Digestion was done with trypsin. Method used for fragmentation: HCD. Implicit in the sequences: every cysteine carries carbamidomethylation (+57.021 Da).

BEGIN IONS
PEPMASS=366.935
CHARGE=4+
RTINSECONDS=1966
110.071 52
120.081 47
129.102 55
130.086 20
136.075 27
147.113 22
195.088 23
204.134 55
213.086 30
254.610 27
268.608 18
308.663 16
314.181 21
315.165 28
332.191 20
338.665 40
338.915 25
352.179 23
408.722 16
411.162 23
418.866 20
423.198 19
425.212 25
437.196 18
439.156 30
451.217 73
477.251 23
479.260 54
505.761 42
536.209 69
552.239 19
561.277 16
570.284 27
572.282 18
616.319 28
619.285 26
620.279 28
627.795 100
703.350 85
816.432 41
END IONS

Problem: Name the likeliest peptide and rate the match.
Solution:
1. IPN(+0.98)EGHISHFQGK (0.99)

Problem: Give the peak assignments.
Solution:
110.071  imm. H
120.081  imm. F
129.102  y1-H2O
130.086  y1-NH3
147.113  y1
195.088  int GH
204.134  y2
213.086  int PN(+0.98)
308.663  y5^2
314.181  y3-H2O
315.165  y3-NH3
332.191  y3
338.665  y12^4
338.915  y12^4 13C
352.179  y6^2
408.722  y7^2
418.866  y11^3
425.212  b8^2
439.156  int N(+0.98)EGH
451.217  y12^3
477.251  y8^2
479.260  y4
505.761  y9^2
536.209  int PN(+0.98)EGH
561.277  y10-H2O^2
570.284  y10^2
616.319  y5
619.285  y11-NH3^2
627.795  y11^2
703.350  y6
816.432  y7